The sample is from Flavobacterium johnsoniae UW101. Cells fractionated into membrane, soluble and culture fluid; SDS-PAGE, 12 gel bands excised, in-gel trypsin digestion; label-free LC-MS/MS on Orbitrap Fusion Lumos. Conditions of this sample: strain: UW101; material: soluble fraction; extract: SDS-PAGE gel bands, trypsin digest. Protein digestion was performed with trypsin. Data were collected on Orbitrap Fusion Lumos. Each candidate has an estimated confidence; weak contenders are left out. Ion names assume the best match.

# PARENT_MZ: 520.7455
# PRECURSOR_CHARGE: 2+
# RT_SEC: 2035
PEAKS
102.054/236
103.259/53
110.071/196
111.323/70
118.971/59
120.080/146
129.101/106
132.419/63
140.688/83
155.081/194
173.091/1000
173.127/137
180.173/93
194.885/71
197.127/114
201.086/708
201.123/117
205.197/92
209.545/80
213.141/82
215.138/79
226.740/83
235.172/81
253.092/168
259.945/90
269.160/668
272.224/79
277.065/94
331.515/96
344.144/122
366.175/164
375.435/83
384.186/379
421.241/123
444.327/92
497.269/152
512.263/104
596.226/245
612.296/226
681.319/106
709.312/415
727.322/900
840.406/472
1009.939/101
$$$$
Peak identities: [(269.16, "y2"), (384.19, "y3"), (497.27, "y4"), (612.30, "y5"), (727.32, "y6"), (840.41, "y7"), (201.09, "b2"), (366.18, "y3-18"), (709.31, "y6-18"), (173.09, "a2"), (253.09, "internal DH"), (344.14, "internal IDD"), (102.05, "Imm-E"), (110.07, "Imm-H")]
Candidate: AEIDDIDHL [confident]
PTMs: none
Calculated monoisotopic mass: 1039.4822 Da
Precursor mass error: -5.5 ppm
Protein's organism: Flavobacterium johnsoniae
Peptide ends: one end was not made by the enzyme
Order taken from the database: A1-E2, H8-L9